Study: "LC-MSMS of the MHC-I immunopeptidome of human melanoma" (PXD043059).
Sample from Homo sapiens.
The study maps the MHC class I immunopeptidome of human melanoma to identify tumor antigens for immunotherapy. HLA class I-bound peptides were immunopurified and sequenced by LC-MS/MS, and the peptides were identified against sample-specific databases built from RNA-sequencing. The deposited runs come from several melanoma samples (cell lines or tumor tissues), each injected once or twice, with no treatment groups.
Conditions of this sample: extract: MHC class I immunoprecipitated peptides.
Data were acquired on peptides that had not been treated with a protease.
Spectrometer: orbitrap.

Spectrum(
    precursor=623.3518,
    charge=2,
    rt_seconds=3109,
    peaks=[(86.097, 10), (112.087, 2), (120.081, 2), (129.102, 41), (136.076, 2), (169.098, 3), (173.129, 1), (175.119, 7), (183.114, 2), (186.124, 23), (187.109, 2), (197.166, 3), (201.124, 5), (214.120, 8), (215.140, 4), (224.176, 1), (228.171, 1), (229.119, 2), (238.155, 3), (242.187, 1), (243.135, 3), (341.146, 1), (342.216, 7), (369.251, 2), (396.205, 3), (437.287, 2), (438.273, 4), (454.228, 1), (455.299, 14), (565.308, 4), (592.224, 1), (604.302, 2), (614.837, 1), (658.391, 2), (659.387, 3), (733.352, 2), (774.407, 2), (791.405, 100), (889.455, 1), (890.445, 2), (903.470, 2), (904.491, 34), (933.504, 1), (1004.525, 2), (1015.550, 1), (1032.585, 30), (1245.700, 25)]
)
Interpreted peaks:
175.119 y1
565.308 y4
791.405 y6
396.205 y6(2+)
904.491 y7
1032.585 y8
214.120 b2
342.216 b3
455.299 b4
1015.550 y8-NH3
437.287 b4-H2O
438.273 b4-NH3
186.124 a2
614.837 precursor-NH3(2+)
1245.700 precursor
228.171 VK internal
242.187 KI internal
341.146 PEN internal
454.228 IPEN internal
86.097 Imm-L/I
112.087 Imm-R-NH3
136.076 Imm-Y
Assignment: NVKIPENIYR
Confidence: secure
Modifications: none | Formula: C56H92N16O16 | Calculated monoisotopic mass: 1244.6877 Da | Backbone bonds with an ion: 5 of 9 | Species: Homo sapiens | Measured neutral mass: 1244.689 Da | Order taken from the database: N1-V2, P5-E6, N7-Y9